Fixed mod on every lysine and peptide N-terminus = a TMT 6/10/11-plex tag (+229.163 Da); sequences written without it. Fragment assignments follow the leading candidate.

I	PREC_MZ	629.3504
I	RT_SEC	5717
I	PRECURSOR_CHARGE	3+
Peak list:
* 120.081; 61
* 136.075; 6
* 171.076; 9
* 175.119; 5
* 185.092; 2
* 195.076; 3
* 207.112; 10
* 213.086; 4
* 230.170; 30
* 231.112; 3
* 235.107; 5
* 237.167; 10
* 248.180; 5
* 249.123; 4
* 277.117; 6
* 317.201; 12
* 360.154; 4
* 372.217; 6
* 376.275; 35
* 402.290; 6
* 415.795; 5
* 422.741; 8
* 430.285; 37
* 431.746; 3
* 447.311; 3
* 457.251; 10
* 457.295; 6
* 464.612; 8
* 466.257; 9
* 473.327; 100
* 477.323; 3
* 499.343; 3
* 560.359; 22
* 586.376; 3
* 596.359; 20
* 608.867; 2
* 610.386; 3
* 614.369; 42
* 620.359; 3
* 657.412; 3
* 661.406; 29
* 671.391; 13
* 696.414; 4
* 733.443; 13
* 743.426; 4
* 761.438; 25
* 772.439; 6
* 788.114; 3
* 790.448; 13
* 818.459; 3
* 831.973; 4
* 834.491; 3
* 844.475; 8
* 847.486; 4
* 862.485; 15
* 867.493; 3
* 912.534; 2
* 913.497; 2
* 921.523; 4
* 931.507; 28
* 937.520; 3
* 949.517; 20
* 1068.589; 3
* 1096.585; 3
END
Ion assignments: y2 473.327 | imm. F 120.081 | b4 614.369 | b2 430.285 | y1 376.275 | intact tag 230.170 | y4 661.406 | b7-H2O 931.507 | b5 761.438 | y3 560.359 | b4-H2O 596.359 | b7 949.517 | b6 862.485 | a5 733.443 | y5 790.448 | b1 317.201 | y2++ 237.167 | int. SF-CO 207.112 | b6-H2O 844.475 | a2 402.290 | int. FE 277.117 | y5-H2O 772.439 | int. SF 235.107 | b5-H2O 743.426 | a7 921.523 | int. FT 249.123 | a6 834.491 | y6 937.520 | b8 1096.585 | int. FT-H2O 231.112 | a4 586.376 | a8 1068.589 | a3 499.343 | int. PS 185.092
Putative peptide: SLPSFTSFETSPK 99%
Calculated mass: 1885.0239 Da; Intensity explained: 80%; Protein: DNA-directed RNA polymerase I subunit RPA1 (RpI1, P91875); Residues: 912-924; Protein's organism: Drosophila melanogaster; Measured neutral mass: 1885.029 Da

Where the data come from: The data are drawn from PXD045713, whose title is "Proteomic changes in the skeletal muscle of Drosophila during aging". The sample was taken from Drosophila melanogaster. Proteolysis was carried out with trypsin. Peptides were fragmented with HCD and the spectra were recorded on Orbitrap Fusion.